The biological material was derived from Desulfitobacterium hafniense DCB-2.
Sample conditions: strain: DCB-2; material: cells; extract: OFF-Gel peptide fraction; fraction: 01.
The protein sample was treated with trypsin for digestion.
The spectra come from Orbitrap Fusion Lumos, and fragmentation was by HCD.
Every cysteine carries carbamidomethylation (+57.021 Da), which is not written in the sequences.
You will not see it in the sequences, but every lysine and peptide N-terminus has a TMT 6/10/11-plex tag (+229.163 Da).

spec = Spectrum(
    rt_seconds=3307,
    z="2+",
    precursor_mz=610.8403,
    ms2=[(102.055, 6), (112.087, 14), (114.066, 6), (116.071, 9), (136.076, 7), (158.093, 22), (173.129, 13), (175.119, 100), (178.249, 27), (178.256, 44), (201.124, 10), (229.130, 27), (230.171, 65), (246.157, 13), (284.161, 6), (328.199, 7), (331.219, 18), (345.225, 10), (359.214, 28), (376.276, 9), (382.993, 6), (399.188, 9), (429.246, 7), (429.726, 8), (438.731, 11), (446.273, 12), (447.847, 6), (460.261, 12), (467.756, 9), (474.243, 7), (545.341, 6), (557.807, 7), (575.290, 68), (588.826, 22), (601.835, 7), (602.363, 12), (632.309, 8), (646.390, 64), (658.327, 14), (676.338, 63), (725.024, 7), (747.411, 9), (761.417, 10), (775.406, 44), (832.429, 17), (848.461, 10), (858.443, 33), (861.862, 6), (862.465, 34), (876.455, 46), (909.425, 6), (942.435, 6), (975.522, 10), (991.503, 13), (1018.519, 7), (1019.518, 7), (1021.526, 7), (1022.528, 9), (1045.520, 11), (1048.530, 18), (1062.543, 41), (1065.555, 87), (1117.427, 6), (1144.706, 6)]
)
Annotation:
y1: 175.119
y2: 246.157
y3: 345.225
y4: 446.273
y5: 545.341
y6: 646.390
y7: 761.417
y8: 862.465
b1: 359.214
b2: 460.261
b3: 575.290
b4: 676.338
b5: 775.406
b6: 876.455
b7: 975.522
y1-NH3: 158.093
y2-NH3: 229.130
y3-NH3: 328.199
y4-NH3: 429.246
b4-H2O: 658.327
b6-H2O: 858.443
a1: 331.219
a5: 747.411
a6: 848.461
p-H2O^2: 601.835
int TV-CO: 173.129
int TV: 201.124
imm(E): 102.055
imm(R-NH3): 112.087
cleaved tag: 230.171
Matches:
#1 ETDTVTVAR, probability 99%
Chemical formula: C48[13C]4H90N13[15N]O19
Theoretical neutral mass: 1219.6611 Da
Error: +4.0 ppm
Backbone bonds with an ion: 8 of 8
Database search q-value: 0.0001
Taxon: Desulfitobacterium hafniense
Neutral mass: 1219.666 Da